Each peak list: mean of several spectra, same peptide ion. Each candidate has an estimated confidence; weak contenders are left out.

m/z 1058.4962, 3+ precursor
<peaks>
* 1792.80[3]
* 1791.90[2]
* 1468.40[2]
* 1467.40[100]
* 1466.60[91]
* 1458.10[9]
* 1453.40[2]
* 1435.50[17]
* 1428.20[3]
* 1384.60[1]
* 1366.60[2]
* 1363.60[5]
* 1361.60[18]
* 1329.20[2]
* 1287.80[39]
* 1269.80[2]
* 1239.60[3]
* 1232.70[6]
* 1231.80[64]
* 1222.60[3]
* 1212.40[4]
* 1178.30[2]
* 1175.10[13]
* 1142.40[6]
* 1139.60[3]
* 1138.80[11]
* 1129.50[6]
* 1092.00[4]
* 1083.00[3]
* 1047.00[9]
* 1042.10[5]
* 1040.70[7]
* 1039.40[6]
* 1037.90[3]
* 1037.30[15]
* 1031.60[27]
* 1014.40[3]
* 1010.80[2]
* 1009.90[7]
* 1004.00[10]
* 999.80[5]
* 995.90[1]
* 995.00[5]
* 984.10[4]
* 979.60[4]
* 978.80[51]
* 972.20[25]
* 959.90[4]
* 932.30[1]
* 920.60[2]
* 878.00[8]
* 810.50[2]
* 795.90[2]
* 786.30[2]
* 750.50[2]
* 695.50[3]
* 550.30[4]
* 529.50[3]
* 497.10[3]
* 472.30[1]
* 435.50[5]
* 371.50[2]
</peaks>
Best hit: QIPLFIDAEQTYFQDC[Carbamidomethyl]M[Oxidation]HAVTVDLM[Oxidation]R
Est. probability: 0.99
Could also be: n/a
Mods: carbamidomethylation on C16, oxidation on M17 and oxidation on M25 | Formula: C139H213N35O44S3 | Monoisotopic mass: 3172.4668 Da | Cleavages seen: 8 of 25 | Order not fixed by the main ion series: Q1-I2, P3-F5, D7-A8, E9-Y12, F13-M17, H18-V20, T21-V22, D23-R26
Peak labels: y4 = 550.30, y6 = 750.50, y9^2 = 529.50, y14^2 = 878.00, y18^2 = 1138.80, y20^2 = 1231.80, y21^2 = 1287.80, y24^2 = 1466.60, y18-H2O^2 = 1129.50, y20-H2O^2 = 1222.60, y24-H2O^3 = 972.20, b6-NH3 = 695.50, b11-NH3 = 1239.60, b15-H2O = 1791.90, b15-NH3 = 1792.80, y24-H2O^2 or y24-NH3^2 = 1458.10

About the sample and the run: The specimen is from Schizosaccharomyces pombe. Frag. method: CID. Fragments were measured at unit resolution, so match them within 0.5 m/z.